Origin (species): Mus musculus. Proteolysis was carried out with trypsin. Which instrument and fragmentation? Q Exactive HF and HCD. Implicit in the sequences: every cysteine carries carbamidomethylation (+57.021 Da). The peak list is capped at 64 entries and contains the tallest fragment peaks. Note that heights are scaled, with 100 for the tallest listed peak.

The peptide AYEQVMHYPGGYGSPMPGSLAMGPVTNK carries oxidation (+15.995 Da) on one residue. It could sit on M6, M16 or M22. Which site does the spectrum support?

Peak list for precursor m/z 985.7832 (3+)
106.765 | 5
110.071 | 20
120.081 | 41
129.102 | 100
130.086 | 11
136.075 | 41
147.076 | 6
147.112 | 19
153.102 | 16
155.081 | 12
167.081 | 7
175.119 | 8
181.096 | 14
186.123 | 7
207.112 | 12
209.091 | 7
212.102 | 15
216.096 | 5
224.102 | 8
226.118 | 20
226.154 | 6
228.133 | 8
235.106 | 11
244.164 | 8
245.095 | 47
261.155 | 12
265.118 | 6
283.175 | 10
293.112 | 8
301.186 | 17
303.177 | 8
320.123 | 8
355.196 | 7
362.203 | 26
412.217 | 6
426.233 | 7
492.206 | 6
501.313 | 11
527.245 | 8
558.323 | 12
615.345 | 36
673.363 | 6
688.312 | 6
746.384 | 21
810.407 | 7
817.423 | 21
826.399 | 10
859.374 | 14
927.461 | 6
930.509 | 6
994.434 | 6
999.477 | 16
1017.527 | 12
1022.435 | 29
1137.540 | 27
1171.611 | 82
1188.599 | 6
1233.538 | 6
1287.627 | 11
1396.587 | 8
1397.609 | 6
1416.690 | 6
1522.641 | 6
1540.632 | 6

The site of modification is M16; the peptide is AYEQVMHYPGGYGSPM(ox)PGSLAMGPVTNK. The signal assigned to y7 at 746.384, y8 at 817.423 and y12 at 1171.611 is compatible with M16 and not with M22. The evidence from b7 at 859.374, b8 at 1022.435 and b11 at 1233.538 fits M16 and not M6.

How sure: very strong
Marked peaks: 110.071 imm(H); 129.102 y1-H2O; 130.086 y1-NH3; 136.075 imm(Y); 147.112 y1; 155.081 internal PG; 207.112 a2; 212.102 internal PGG; 216.096 internal TN; 228.133 internal QV; 235.106 b2; 245.095 internal PM(ox); 261.155 y2; 265.118 internal YE-CO; 293.112 internal YE; 355.196 internal PGSL; 362.203 y3; 412.217 internal PVTN; 426.233 internal PGSLA; 492.206 b4; 558.323 y5; 615.345 y6; 746.384 y7; 817.423 y8; 859.374 b7; 930.509 y9; 1022.435 b8; 1171.611 y12; 1233.538 b11; 1396.587 b12; 1522.641 b14-H2O